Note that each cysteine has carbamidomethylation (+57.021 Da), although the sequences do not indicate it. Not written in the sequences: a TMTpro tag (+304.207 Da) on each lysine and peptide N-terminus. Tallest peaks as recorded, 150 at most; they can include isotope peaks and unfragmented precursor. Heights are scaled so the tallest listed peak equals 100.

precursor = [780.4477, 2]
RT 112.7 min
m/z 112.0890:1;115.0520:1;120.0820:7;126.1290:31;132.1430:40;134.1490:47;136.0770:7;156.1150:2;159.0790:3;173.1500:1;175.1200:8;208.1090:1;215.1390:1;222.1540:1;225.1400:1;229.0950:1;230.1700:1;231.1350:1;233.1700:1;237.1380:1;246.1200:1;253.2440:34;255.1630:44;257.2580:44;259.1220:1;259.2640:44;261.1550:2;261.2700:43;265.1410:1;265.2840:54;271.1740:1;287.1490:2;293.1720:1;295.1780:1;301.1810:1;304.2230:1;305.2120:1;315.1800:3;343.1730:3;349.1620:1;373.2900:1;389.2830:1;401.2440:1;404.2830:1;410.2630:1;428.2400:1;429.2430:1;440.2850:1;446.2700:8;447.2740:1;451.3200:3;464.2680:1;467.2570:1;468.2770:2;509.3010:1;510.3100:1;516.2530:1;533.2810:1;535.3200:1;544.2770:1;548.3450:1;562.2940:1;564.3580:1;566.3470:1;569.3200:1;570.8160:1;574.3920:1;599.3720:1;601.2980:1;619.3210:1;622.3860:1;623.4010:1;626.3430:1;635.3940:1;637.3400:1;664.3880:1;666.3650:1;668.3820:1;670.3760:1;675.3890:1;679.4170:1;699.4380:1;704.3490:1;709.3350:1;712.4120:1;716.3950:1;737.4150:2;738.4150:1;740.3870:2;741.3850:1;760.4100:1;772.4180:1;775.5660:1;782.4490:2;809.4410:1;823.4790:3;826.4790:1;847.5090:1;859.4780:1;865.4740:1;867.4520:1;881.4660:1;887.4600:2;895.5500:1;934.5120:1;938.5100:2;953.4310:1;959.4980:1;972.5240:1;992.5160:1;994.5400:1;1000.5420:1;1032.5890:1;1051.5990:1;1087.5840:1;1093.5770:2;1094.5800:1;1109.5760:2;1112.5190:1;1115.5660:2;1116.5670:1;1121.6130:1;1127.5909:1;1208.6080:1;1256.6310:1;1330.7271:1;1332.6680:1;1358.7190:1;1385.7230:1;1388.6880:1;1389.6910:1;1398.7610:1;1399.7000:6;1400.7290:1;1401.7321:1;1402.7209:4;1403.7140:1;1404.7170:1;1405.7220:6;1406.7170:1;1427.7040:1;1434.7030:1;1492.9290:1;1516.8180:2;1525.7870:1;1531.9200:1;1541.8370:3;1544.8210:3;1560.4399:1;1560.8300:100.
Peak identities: 451.3200 [y1], 566.3470 [y2], 823.4790 [y5], 938.5100 [y6], 1051.5990 [y7], 509.3010 [b2], 622.3860 [b3], 737.4150 [b4], 881.4660 [b6], 994.5400 [b7], 1109.5760 [b8], 120.0820 [imm. F], 305.2120 [intact tag], 126.1290 [tag reporter], 132.1430 [tag reporter], 134.1490 [tag reporter], 738.4150 [b4 13C]
Match: GFLDGSLDK
Est. probability: 0.90
Elemental formula: C58[13C]14H116N12[15N]4O21
Calculated mass: 1558.8852 Da
Precursor error: -2.8 ppm
Backbone bonds with an ion: 6 of 8
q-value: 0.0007
Neutral mass: 1558.881 Da
Order not shown by the fragments: G1-F2, G5-S6

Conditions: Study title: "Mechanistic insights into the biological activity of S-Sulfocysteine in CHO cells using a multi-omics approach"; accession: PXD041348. The origin of the sample is Cricetulus griseus. Digestion of the proteins employed trypsin. Instrument for these spectra: timsTOF Pro.